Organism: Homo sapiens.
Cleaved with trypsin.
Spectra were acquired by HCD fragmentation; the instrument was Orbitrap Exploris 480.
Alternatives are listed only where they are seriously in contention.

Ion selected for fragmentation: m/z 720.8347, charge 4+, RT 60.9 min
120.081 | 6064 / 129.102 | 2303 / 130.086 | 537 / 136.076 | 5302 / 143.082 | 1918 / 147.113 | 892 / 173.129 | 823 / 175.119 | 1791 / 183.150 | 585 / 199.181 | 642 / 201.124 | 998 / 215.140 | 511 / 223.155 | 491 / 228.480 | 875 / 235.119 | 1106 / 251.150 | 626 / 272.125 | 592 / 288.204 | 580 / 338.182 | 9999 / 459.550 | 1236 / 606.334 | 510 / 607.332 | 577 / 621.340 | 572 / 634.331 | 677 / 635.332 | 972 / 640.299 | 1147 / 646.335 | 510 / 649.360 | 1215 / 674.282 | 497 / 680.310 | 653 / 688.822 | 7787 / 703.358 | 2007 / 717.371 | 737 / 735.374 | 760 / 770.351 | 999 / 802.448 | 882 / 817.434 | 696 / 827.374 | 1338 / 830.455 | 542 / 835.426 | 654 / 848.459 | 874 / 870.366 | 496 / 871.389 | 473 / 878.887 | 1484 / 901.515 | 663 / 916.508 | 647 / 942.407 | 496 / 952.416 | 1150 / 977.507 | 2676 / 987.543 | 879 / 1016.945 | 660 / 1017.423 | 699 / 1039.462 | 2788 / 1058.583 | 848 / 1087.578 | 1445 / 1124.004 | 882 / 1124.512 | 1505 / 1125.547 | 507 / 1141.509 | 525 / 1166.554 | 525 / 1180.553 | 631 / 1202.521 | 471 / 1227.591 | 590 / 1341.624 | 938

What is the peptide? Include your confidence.
AAGSPHLTLEFCNYPSSMRDHIDYR
Posterior probability: 99%

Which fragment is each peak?
338.18 = y2+, 688.82 = y11++, 120.08 = imm F, 136.08 = imm Y, 977.51 = b10+, 703.36 = y5+, 143.08 = b2+, 175.12 = y1+, 1124.51 = y18++ iso1, 878.89 = y14++, 827.37 = y13++, 459.55 = y11+++, 952.42 = y15++, 640.30 = y10++, 235.12 = y5+++, 770.35 = y12++, 1341.62 = b13+, 1124.00 = y18++, 848.46 = b9+, 735.37 = b8+, 717.37 = b8-H2O+, 634.33 = b7+, 1016.95 = y16++, 680.31 = y11-NH3++, 1180.55 = y19++, 251.15 = HL internal, 272.13 = PSS internal, 1227.59 = b12+, 830.46 = b9-H2O+, 215.14 = LT internal, 606.33 = a7+, 870.37 = y14-NH3++, 223.16 = HL-CO internal

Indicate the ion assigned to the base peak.
What appears at m/z 338.182 is y2+, namely the last 2 residues (YR), charge 1+.